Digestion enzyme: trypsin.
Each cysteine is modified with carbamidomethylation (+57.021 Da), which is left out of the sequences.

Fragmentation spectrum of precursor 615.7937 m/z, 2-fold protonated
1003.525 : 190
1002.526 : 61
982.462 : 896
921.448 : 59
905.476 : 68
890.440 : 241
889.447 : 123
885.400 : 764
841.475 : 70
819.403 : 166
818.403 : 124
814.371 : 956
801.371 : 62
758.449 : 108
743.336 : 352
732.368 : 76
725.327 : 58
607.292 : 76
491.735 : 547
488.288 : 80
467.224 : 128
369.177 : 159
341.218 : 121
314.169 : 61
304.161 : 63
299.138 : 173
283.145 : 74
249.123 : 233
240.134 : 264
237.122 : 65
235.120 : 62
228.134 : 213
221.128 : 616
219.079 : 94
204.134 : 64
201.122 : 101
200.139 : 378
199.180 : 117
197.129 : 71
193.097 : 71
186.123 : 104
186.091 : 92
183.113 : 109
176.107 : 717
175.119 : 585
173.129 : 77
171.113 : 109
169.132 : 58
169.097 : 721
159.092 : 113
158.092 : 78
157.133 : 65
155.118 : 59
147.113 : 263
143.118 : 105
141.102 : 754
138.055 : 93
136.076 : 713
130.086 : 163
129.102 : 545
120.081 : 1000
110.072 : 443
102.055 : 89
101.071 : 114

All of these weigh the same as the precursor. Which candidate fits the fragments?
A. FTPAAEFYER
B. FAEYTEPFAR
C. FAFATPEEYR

A, namely FTPAAEFYER. b and y ions matched to peaks: 8 for A, 1 for B and 2 for C.

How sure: secure
Identified fragments:
| m/z | ion |
|---|---|
| 120.08 | imm(F) |
| 814.37 | y6 |
| 982.46 | y8 |
| 141.10 | PA-CO internal |
| 169.10 | PA internal |
| 136.08 | imm(Y) |
| 221.13 | a2 |
| 175.12 | y1 |
| 491.74 | y8(2+) |
| 743.34 | y5 |
| 240.13 | PAA internal |
| 249.12 | b2 |
| 369.18 | PAAE internal |
| 467.22 | y3 |
| 102.06 | imm(E) |
| 158.09 | y1-NH3 |
| 304.16 | y2 |
| 725.33 | y5-H2O |